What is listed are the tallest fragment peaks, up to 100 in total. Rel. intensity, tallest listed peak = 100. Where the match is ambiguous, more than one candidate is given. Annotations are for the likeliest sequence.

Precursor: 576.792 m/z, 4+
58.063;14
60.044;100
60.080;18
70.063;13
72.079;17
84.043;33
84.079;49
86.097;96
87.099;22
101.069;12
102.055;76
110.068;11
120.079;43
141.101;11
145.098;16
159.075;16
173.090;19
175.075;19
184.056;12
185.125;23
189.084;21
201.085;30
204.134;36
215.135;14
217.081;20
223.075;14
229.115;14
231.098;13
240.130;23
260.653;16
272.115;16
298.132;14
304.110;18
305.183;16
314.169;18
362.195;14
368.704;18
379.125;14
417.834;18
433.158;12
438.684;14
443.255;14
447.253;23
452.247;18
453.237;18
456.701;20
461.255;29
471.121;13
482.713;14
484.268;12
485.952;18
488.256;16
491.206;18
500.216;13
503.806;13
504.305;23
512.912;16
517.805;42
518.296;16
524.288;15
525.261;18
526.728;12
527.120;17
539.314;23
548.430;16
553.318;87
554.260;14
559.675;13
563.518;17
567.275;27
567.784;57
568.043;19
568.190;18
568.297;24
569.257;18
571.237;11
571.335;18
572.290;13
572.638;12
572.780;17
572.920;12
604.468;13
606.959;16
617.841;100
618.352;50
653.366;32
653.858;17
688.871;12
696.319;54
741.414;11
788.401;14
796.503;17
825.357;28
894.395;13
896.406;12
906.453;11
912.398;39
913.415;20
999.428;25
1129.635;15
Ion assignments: imm(S) (60.044) | imm(E-18) (84.043) | imm(L/I) (86.097) | imm(L/I) iso1 (87.099) | imm(E) (102.055) | imm(F) (120.079) | y2 (204.134) | y3 (305.183) | int(LAE) (314.169) | int(SSEE) (433.158) | y4 (452.247) | y8^2 (456.701) | b9^2 (461.255) | y9-18^2 (491.206) | y9^2 (500.216) | b10^2 (517.805) | y10-18^2 (526.728) | b11^2 (553.318) | y5 (567.275) | p-18^4 (572.290) | b12^2 (617.841) | b13^2 (653.366) | y6 (696.319) | y7 (825.357) | y8-18 (894.395) | y8 (912.398) | y9 (999.428)
ID: KLDSHLGGLLAEASSEEDFTGK
Probability correct: 0.99
PTMs: none
Calculated mass: 2303.1281 Da
Matched intensity: 44%
Bond coverage: 12 of 21
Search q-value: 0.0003
Stretches of unproven order: K1-L9, G21-K22

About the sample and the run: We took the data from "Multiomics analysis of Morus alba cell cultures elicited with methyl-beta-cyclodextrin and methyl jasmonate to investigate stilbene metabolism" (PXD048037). This sample is of Morus alba origin. Conditions of this sample: material: suspension culture cells; extract: total protein, phenol extraction, tryptic digest. The proteins underwent trypsin digestion. Fragment spectra were generated by CID and measured on 6550 iFunnel Q-TOF LC/MS.